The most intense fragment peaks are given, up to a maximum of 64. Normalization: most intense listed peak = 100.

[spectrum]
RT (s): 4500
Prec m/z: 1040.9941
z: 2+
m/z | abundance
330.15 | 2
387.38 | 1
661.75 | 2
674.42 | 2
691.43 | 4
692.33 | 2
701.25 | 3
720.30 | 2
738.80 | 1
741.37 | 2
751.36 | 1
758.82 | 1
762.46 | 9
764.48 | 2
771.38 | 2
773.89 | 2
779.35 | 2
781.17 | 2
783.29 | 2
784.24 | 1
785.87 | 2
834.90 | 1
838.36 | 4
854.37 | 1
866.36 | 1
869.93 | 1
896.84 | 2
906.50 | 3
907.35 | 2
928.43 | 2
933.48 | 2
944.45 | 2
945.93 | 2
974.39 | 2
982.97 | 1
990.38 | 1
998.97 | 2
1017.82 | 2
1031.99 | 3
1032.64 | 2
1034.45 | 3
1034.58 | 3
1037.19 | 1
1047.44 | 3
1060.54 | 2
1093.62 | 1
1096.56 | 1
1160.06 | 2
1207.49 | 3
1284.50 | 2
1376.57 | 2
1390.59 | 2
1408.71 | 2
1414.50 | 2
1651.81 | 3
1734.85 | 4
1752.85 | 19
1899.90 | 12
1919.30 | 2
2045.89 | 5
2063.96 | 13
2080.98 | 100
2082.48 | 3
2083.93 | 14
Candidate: RPLNPLASGQGTSEENTFY
Assignment confidence: 0.90
PTMs: none
Chemical formula: C90H137N25O32
Mass error: -6.0 ppm
Explained intensity: 23%
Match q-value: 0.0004
Protein's organism: Homo sapiens
Observed mass: 2079.974 Da
Order taken from the database: R1-L6, S8-G9, G11-E14, E15-N16
Annotation: 1047.44 (y9), 1390.59 (y13), 691.43 (b6), 762.46 (b7), 906.50 (b9), 1034.58 (b10), 1408.71 (b14), 1651.81 (b16), 1752.85 (b17), 1899.90 (b18), 1734.85 (b17-H2O), 1031.99 (precursor-H2O^2+)

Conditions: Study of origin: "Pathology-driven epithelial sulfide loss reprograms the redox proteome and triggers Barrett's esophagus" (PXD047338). Sample species: Homo sapiens. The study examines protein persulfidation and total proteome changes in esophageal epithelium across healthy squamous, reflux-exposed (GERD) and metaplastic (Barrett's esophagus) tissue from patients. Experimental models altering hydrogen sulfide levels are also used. Conditions of this sample: material: esophageal biopsy. For digestion, trypsin was used. Acquired on timsTOF Pro 2.